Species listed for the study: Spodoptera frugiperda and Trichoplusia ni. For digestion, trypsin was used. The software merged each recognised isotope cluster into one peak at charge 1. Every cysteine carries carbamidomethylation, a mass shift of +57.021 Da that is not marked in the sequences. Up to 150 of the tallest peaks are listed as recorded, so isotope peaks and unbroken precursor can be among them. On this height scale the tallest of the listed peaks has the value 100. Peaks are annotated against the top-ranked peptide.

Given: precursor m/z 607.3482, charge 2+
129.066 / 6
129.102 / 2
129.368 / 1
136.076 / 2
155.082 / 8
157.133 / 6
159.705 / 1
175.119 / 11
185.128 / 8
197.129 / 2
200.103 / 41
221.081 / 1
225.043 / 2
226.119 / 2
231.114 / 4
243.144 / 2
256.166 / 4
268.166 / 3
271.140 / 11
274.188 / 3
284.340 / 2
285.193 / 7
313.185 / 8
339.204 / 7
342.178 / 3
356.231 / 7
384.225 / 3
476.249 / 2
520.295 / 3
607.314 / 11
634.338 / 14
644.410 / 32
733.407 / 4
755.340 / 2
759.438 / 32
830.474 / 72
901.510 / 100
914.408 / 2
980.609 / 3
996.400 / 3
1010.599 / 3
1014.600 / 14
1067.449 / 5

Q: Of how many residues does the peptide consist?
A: It contains 13 residues.

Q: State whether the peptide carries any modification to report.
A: None.

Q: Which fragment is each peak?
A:
- b2, 129.066
- int. AL-28, 157.133
- y1, 175.119
- int. AL, 185.128
- b3, 200.103
- int. AAL, 256.166
- y2, 274.188
- a4, 285.193
- b4, 313.185
- y3-17, 356.231
- b5, 384.225
- y6, 644.410
- y7, 759.438
- y8, 830.474
- y9, 901.510
- y10, 1014.600

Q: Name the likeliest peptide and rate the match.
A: GAALAADGTLVVR (99%)

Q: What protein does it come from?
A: phosphatidate phosphatase (LOC113496963, A0A7E5VVL8, Trichoplusia ni), residues 534 to 546.